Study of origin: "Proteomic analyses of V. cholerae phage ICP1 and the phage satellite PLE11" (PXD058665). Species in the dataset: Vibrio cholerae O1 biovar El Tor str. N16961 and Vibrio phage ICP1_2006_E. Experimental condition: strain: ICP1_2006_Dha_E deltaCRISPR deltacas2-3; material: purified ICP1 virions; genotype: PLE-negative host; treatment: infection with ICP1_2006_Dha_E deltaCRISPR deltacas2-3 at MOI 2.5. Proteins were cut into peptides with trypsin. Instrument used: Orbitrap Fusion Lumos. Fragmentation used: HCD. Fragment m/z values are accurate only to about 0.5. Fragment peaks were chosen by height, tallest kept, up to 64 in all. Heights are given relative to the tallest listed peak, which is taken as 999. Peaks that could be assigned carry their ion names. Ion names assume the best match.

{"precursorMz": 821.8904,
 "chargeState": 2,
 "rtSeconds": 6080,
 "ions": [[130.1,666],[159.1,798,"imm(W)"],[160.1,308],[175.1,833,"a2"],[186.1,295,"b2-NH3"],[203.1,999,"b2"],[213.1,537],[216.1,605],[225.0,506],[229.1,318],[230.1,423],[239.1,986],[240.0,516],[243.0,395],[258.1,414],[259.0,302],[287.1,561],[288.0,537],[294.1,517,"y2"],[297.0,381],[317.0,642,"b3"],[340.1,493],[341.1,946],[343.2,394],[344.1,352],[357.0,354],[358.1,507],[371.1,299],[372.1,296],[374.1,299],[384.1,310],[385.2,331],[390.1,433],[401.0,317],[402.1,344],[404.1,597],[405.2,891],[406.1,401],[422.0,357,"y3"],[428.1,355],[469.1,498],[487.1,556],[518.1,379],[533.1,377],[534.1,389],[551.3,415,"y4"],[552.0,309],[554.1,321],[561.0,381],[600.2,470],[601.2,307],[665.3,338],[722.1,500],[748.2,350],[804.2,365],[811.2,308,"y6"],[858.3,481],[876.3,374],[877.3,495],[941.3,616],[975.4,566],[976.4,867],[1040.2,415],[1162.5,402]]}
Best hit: MANTWVEFLEQM(ox)K (very strong, 99%)
Modifications: oxidation on M12
Share of listed intensity explained: 17%
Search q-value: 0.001
Source protein: Uncharacterized protein ORF126 (ORF126, F1D1E9)
Measured neutral mass: 1641.766 Da
Residues whose order the peaks leave open: M1-A2, T4-E7, F8-L9, M12-K13